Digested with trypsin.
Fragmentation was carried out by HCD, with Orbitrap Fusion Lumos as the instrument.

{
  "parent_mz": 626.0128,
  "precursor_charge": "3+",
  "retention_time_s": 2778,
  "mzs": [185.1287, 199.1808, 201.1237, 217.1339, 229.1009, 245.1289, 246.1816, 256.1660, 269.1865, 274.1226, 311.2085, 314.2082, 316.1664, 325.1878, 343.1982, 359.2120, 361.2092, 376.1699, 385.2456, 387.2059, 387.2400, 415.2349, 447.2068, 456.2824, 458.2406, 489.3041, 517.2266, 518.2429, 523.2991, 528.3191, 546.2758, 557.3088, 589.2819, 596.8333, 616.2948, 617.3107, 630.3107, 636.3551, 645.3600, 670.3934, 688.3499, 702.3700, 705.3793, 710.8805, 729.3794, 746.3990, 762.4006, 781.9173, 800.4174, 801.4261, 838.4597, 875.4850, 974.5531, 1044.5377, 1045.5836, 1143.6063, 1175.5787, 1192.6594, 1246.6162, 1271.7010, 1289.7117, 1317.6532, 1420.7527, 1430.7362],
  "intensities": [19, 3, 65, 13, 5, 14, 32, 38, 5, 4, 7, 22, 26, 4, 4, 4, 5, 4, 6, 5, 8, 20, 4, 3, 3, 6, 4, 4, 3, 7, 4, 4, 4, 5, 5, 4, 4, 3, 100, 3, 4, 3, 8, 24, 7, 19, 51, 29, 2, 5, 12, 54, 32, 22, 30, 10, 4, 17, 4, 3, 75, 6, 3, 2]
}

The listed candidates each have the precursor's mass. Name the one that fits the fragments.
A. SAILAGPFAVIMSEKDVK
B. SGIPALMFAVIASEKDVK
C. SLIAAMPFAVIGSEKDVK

C fits best.

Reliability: 99%
Identified fragments:
246.1816 → y2
361.2092 → y3
489.3041 → y4
705.3793 → y6
762.4006 → y7
875.4850 → y8
974.5531 → y9
1045.5836 → y10
523.2991 → y10^2
1192.6594 → y11
596.8333 → y11^2
1289.7117 → y12
645.3600 → y12^2
1420.7527 → y13
710.8805 → y13^2
746.3990 → y14^2
781.9173 → y15^2
838.4597 → y16^2
201.1237 → b2
314.2082 → b3
385.2456 → b4
456.2824 → b5
343.1982 → y3-H2O
688.3499 → y6-NH3
1271.7010 → y12-H2O
636.3551 → y12-H2O^2
702.3700 → y13-NH3^2
185.1287 → int(IA)
217.1339 → int(PF-CO)
229.1009 → int(MP)
245.1289 → int(PF)
256.1660 → int(IAA)
274.1226 → int(AAM)
316.1664 → int(PFA)
376.1699 → int(MPF)
387.2059 → int(IAAM)
415.2349 → int(PFAV)
447.2068 → int(AMPF)
528.3191 → int(PFAVI)